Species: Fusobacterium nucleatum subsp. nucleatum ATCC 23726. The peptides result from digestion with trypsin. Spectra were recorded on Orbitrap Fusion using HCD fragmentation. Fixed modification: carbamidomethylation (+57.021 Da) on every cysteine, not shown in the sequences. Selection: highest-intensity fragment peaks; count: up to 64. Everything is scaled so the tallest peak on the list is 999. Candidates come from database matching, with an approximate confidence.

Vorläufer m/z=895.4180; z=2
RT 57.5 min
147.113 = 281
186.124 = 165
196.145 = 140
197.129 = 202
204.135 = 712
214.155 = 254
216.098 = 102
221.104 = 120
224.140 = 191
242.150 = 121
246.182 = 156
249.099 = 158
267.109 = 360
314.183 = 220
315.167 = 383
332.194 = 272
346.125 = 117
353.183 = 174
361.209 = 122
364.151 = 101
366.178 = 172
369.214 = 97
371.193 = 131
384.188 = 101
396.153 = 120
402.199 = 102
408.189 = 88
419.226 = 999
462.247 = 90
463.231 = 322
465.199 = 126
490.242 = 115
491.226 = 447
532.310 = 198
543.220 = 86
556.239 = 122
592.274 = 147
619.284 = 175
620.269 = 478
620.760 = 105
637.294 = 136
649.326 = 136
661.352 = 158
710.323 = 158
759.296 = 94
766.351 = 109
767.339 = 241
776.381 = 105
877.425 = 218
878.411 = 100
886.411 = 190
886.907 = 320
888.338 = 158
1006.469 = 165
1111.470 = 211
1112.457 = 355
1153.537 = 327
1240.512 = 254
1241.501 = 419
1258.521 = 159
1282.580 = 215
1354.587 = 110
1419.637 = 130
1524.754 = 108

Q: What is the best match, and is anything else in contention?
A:
  QLEHEFETDEISQGK [firm]

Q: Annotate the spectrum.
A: 147.113 [y1], 186.124 [y2-H2O], 204.135 [y2], 214.155 [a2], 216.098 [SQ internal], 224.140 [b2-H2O], 242.150 [b2], 249.099 [EH-H2O internal], 267.109 [EH internal], 314.183 [y3-H2O], 315.167 [y3-NH3], 332.194 [y3], 346.125 [ETD internal], 353.183 [b3-H2O], 371.193 [b3], 396.153 [EHE internal], 402.199 [y4-NH3], 419.226 [y4], 490.242 [b4-H2O], 491.226 [b4-NH3], 532.310 [y5], 543.220 [EHEF internal], 556.239 [b9-H2O(2+)], 619.284 [b5-H2O], 620.269 [b5-NH3], 620.760 [b10-H2O(2+)], 637.294 [b5], 661.352 [y6], 710.323 [y12(2+)], 766.351 [b6-H2O], 767.339 [b6-NH3], 776.381 [y7], 877.425 [y8], 886.411 [p-H2O(2+)], 886.907 [p-NH3(2+)], 1006.469 [y9], 1111.470 [b9-H2O], 1112.457 [b9-NH3], 1153.537 [y10], 1240.512 [b10-H2O], 1241.501 [b10-NH3], 1258.521 [b10], 1282.580 [y11], 1354.587 [b11-NH3], 1419.637 [y12]

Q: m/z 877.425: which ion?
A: For m/z 877.425, the assignment is y8: the last 8 residues (TDEISQGK), charge 1+.